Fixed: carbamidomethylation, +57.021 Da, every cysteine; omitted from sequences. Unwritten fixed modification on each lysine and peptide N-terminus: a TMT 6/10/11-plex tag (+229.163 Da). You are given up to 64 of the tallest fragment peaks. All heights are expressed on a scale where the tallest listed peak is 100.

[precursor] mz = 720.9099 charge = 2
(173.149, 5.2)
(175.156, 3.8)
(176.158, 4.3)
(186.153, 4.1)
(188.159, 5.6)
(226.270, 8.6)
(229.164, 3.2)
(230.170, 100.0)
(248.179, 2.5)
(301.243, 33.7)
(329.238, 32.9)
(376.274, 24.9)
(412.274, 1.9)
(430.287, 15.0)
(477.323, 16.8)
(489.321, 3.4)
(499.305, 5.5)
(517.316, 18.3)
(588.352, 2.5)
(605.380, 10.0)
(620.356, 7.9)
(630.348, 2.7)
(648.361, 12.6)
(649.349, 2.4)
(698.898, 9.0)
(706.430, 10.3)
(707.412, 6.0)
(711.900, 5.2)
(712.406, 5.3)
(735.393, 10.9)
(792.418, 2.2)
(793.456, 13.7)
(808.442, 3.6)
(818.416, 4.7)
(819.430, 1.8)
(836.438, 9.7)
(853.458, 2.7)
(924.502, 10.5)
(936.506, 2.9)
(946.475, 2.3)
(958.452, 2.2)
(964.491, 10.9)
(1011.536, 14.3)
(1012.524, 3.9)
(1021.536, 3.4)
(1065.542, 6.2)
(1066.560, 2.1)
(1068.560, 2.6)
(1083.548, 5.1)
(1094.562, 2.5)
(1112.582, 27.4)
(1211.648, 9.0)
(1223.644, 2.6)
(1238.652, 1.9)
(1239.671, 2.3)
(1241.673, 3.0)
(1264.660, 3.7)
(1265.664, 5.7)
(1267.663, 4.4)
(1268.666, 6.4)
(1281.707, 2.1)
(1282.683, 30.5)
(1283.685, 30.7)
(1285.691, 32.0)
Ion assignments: {"whole tag": 230.170, "a1": 301.243, "b1": 329.238, "y1": 376.274, "b2-18": 412.274, "b2": 430.287, "y2": 477.323, "a3": 489.321, "b3-18": 499.305, "b3": 517.316, "y3-17": 588.352, "y3": 605.380, "b4-18": 630.348, "b4": 648.361, "y4": 706.430, "parent-18^2": 711.900, "parent-17^2": 712.406, "b5": 735.393, "y5": 793.456, "a6": 808.442, "b6-18": 818.416, "b6": 836.438, "y6": 924.502, "a7": 936.506, "b7-18": 946.475, "b7": 964.491, "y7": 1011.536, "b8": 1065.542, "y8-18": 1094.562, "y8": 1112.582}
Shortlist:
1. VTSMSTQTK - high
Molecular formula: C55[13C]8H111N13[15N]2O20S
Monoisotopic mass: 1439.8060 Da
Error: -0.5 ppm
Intensity explained: 65%
Bonds covered: 8 of 8
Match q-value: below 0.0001
Protein match: Charged multivesicular body protein 2b (CHMP2B, Q9UQN3)
Residues: 82-90
Precursor neutral mass: 1439.805 Da
Order not fixed by the main ion series: none

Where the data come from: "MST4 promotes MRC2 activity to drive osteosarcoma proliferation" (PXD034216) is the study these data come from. The biological material was derived from Homo sapiens. Enzyme used for proteolysis: trypsin. MS2 spectra: HCD, acquired on Orbitrap Fusion.